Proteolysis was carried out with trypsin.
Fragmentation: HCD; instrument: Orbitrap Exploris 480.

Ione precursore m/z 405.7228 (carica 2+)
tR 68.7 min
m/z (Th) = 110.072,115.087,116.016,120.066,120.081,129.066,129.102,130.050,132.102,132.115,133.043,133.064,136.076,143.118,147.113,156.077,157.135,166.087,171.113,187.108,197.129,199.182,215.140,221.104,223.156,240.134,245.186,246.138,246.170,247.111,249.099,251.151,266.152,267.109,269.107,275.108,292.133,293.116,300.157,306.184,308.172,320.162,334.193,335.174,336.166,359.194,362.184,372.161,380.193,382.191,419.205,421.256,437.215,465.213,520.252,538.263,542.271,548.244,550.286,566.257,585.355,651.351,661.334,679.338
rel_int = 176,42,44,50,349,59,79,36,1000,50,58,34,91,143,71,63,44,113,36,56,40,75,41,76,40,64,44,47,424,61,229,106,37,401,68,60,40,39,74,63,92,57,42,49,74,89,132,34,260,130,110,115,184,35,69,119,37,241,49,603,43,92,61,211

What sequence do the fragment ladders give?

The precursor, m/z 405.7228 with charge state 2+, has neutral mass 809.431 Da.

b ladder from the N-terminus, baseline proton = 1.007:
b2 267.109: +266.102 = a gap that fits E + H (order open)
b3 380.193: +113.084 = L/I
b4 437.215: +57.022 = G
b5 566.257: +129.042 = E
b6 679.338: +113.081 = L/I
End of the b ladder to MH+ - H2O: 113.09 = L/I

From these steps alone: <gap 266.102>LGELL. Each L may be isoleucine.

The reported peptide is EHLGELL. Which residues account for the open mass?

266.102 Da is EH, whose residues add up to 266.102.
Peptide mass: 809.428 Da (calculated).

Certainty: very high
Fragment matches:
y(1)+: 132.102
y(2)+: 245.186
b(2)+: 267.109
b(3)+: 380.193
b(4)+: 437.215
b(5)+: 566.257
b(6)+: 679.338
b(2)-H2O+: 249.099
b(3)-H2O+: 362.184
b(4)-H2O+: 419.205
b(5)-H2O+: 548.244
b(6)-H2O+: 661.334
a(5)+: 538.263
a(6)+: 651.351
int LG-CO: 143.118
int LG: 171.113
int HL-CO: 223.156
int HL: 251.151
int LGE: 300.157
int HLG: 308.172
imm H: 110.072